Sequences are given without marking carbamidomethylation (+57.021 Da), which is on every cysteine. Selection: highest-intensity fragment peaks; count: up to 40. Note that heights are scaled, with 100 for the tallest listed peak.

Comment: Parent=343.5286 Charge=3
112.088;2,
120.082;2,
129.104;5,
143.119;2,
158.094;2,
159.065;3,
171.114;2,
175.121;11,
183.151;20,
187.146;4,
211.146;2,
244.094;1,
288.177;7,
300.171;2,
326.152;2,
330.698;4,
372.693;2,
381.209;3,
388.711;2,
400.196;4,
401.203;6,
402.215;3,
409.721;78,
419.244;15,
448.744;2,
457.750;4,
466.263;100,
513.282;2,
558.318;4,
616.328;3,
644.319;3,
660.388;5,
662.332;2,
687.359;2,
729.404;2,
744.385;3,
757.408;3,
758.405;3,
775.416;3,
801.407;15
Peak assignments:
ion	m/z
Imm-R-NH3	112.088
Imm-F	120.082
internal LG-CO	143.119
y1-NH3	158.094
internal LG	171.114
y1	175.121
a2	183.151
b2	211.146
internal GGE	244.094
y4^2	288.177
y6-NH3^2	372.693
y6^2	381.209
internal GGER	400.196
y3-NH3	402.215
y7^2	409.721
y3	419.244
y8-NH3^2	457.750
y8^2	466.263
y4-NH3	558.318
y5-NH3	687.359
y6-NH3	744.385
y7-NH3	801.407
Candidates:
  PLGGERPFR [0.99]
Molecular formula: C46H73N15O12; Source protein: LIM and calponin homology domains-containing protein 1 (LIMCH1, Q9UPQ0); Protein's organism: Homo sapiens; Order taken from the database: G4-E5, P7-F8

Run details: The sample under study is from Homo sapiens. Precursors were fragmented using HCD.